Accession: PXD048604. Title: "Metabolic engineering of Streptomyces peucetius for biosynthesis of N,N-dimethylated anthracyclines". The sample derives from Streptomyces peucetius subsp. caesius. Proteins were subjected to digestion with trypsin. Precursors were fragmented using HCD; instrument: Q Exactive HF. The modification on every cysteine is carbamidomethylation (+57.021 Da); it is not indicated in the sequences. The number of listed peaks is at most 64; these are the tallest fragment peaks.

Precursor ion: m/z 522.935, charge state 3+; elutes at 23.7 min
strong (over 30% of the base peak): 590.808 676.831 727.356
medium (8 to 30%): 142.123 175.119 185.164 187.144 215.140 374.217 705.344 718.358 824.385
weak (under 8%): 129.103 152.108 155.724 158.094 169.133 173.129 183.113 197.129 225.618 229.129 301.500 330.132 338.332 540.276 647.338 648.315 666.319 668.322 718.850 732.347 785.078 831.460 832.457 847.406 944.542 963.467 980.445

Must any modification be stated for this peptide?
No, none.

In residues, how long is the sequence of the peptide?
Residues: 14.

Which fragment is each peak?
| m/z | ion |
|---|---|
| 175.119 | y1+ |
| 374.217 | y3+ |
| 666.319 | y5+ |
| 824.385 | y7+ |
| 540.276 | y9++ |
| 590.808 | y10++ |
| 648.315 | y11++ |
| 676.831 | y12++ |
| 727.356 | y13++ |
| 215.140 | b2+ |
| 158.094 | y1-NH3+ |
| 229.129 | y2-NH3+ |
| 963.467 | y8-NH3+ |
| 668.322 | y12-NH3++ |
| 718.358 | y13-H2O++ |
| 718.850 | y13-NH3++ |
| 197.129 | b2-H2O+ |
| 187.144 | a2+ |

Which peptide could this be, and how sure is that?
ITGDTVRGTYEQAR (very high)

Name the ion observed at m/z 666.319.
The ion observed at m/z 666.319 is y5+. It represents the last 5 residues (YEQAR), charge 1+.